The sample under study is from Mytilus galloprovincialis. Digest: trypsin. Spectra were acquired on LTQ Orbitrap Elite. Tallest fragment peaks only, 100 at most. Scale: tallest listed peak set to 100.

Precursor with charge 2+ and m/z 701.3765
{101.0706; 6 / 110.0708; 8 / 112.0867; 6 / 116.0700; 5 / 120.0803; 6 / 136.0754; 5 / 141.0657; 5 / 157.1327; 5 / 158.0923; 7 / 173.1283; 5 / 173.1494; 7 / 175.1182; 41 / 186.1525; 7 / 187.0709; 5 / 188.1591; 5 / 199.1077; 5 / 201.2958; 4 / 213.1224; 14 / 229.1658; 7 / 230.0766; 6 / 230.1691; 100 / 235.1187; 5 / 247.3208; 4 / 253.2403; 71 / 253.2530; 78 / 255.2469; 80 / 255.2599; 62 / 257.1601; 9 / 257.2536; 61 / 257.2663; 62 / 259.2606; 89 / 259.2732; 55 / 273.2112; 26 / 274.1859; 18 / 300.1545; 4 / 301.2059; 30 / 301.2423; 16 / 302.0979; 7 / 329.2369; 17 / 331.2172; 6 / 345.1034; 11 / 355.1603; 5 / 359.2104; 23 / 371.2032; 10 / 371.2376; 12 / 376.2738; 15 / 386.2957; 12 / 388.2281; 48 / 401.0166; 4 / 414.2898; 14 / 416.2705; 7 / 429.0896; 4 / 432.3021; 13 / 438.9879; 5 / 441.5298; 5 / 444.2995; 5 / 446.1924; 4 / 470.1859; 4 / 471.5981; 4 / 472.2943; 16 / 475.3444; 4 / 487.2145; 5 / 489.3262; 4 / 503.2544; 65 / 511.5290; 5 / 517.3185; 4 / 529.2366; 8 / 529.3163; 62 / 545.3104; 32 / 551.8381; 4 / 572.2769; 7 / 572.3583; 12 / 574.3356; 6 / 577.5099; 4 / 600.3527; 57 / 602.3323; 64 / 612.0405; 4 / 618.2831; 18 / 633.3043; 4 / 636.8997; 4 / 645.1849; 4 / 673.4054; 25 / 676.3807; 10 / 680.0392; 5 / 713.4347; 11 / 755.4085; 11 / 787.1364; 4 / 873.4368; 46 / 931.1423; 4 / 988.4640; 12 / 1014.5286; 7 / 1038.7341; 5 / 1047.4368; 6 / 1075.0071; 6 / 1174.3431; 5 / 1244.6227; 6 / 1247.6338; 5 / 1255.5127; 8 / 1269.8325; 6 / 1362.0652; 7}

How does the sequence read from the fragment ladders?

Precursor record: m/z 701.3765 | charge 2+ | neutral mass 1400.738 Da.

y ladder, read from the C-terminal end, beginning with water plus a proton (19.018):
y1 175.1182: +156.1004 = R
y2 274.1859: +99.0677 = V
y3 388.2281: +114.0422 = N
y4 503.2544: +115.0263 = D
y5 618.2831: +115.0287 = possibly D
y? 873.4368: +255.1537 = a gap, perhaps R + V
y? 988.4640: +115.0272 = possibly D
Interval from the last y ion to the full peptide (MH+): 413.28 = a gap, perhaps A + L/I, after taking off the terminal +229.16

b-ion ladder, read starting at the N-terminus, from a single proton (1.007):
b1 301.2059: +300.1986 = A with the terminal +229.16
b2 414.2898: +113.0839 = L/I
b3 529.3163: +115.0265 = possibly D
b4 600.3527: +71.0364 = A
b5 713.4347: +113.0820 = L/I
b? 1014.5286: +301.0939 = a gap, perhaps D + W
The whole peptide (MH+ - H2O) lies 369.21 above the last b ion, matching an open gap

From b 713.4347, y 618.2831 and the neutral mass: 71.04 = A

Partial sequence: (tmt)-AL[gap 115.0265]ALA[gap 115.0287]DNVR. Read L as L or I.

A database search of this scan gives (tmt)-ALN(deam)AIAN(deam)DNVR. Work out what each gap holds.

The gap of 115.0265 is N(deam), calculated 115.027.
The gap of 115.0287 is N(deam), calculated 115.027.
Peptide mass: 1400.746 Da (calculated).

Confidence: secure
Matched peaks:
| m/z | ion |
|---|---|
| 175.1182 | y1 |
| 274.1859 | y2 |
| 388.2281 | y3 |
| 503.2544 | y4 |
| 618.2831 | y5 |
| 873.4368 | y8 |
| 988.4640 | y9 |
| 301.2059 | b1 |
| 414.2898 | b2 |
| 529.3163 | b3 |
| 600.3527 | b4 |
| 713.4347 | b5 |
| 1014.5286 | b8 |
| 158.0923 | y1-NH3 |
| 257.1601 | y2-NH3 |
| 371.2032 | y3-NH3 |
| 273.2112 | a1 |
| 386.2957 | a2 |
| 572.3583 | a4 |
| 300.1545 | internal LN(deam)A |
| 302.0979 | internal AN(deam)D |
| 345.1034 | internal N(deam)DN |
| 112.0867 | immonium R-NH3 |
| 230.1691 | intact tag |